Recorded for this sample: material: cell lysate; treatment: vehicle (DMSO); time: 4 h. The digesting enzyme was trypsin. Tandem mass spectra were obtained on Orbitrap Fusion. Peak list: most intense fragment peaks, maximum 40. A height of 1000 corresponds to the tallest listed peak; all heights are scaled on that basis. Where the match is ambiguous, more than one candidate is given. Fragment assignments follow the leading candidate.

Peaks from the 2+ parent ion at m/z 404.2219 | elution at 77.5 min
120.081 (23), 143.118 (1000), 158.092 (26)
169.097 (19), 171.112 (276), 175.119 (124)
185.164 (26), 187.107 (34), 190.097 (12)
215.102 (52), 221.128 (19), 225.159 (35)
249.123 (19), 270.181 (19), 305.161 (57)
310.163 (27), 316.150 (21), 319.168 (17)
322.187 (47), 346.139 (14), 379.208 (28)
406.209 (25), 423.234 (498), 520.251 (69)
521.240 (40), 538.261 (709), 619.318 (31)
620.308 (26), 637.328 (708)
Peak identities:
m/z 175.119: y1
m/z 322.187: y2
m/z 423.234: y3
m/z 538.261: y4
m/z 637.328: y5
m/z 319.168: y5^2
m/z 171.112: b2
m/z 270.181: b3
m/z 158.092: y1-NH3
m/z 305.161: y2-NH3
m/z 406.209: y3-NH3
m/z 520.251: y4-H2O
m/z 521.240: y4-NH3
m/z 619.318: y5-H2O
m/z 620.308: y5-NH3
m/z 310.163: y5-H2O^2
m/z 143.118: a2
m/z 187.107: int VD-CO
m/z 215.102: int VD
m/z 221.128: int TF-CO
m/z 249.123: int TF
m/z 316.150: int VDT
m/z 120.081: Imm-F
Likeliest peptide: GLVDTFR (0.99)
Molecular formula: C36H58N10O11
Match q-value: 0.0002
Precursor neutral mass: 806.429 Da
Order not shown by the fragments: G1-L2